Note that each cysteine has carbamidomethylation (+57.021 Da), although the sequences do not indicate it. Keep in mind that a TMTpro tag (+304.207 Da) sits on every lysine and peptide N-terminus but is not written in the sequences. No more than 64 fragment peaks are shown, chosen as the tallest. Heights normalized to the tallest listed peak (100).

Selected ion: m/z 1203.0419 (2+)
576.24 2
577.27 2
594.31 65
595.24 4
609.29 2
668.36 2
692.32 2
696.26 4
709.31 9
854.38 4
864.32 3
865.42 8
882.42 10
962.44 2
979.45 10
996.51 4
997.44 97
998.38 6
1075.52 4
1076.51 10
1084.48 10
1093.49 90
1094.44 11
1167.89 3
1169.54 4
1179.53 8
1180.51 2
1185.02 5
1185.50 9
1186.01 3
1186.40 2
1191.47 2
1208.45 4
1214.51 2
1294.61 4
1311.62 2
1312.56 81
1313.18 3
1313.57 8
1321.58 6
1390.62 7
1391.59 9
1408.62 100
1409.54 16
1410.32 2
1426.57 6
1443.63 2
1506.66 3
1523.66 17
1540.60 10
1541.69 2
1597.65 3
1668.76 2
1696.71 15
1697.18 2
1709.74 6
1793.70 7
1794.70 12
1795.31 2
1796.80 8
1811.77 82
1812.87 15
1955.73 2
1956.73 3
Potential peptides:
  GSCSWDSLDNNGVDGSQFR | 99%
PTMs: only the fixed ones | Monoisotopic mass: 2404.0674 Da | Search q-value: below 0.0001 | Organism: Streptomyces formicae | Precursor neutral mass: 2404.069 Da
Fragment annotation: y(13) (1408.62), b(6) (997.44), y(10) (1093.49), b(14) (1811.77), b(9) (1312.56), y(5) (594.31), y(14) (1523.66), y(13) isotope (1409.54), b(13) (1696.71), b(14) isotope (1812.87), b(14)-NH3 (1794.70), y(10) isotope (1094.44), b(5) (882.42), y(9) or b(6)-H2O (979.45), b(11) (1540.60), y(10)-NH3 (1076.51), b(7) (1084.48), y(13)-NH3 (1391.59), y(6) (709.31), y(8) (865.42), b(8)-H2O (1179.53), y(16) (1796.80), y(13)-H2O (1390.62), b(14)-H2O (1793.70), b(10) (1426.57), b(6) isotope (998.38), y(12) (1321.58), y(15) (1709.74), a(8) (1169.54), a(5) (854.38), b(4) (696.26), y(10)-H2O (1075.52), y(5) isotope (595.24), y(11) (1208.45), b(9)-H2O (1294.61), b(5)-H2O (864.32), b(12) (1597.65), y(14)-NH3 (1506.66), y(5)-H2O (576.24), b(16) (1955.73), y(9)-NH3 (962.44), a(13) (1668.76), b(11) isotope (1541.69), y(11)-NH3 (1191.47), b(3) (609.29), a(4) (668.36), y(6)-NH3 (692.32)

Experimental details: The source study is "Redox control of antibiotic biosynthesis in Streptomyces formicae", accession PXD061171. The sample material stems from Streptomyces formicae. Recorded for this sample: material: whole-cell biomass; medium: SFM agar; time: 5 days growth. Enzyme: trypsin. Tandem mass spectra were obtained on Orbitrap Eclipse by means of CID fragmentation. The fragment scans are low resolution (about ±0.5 m/z).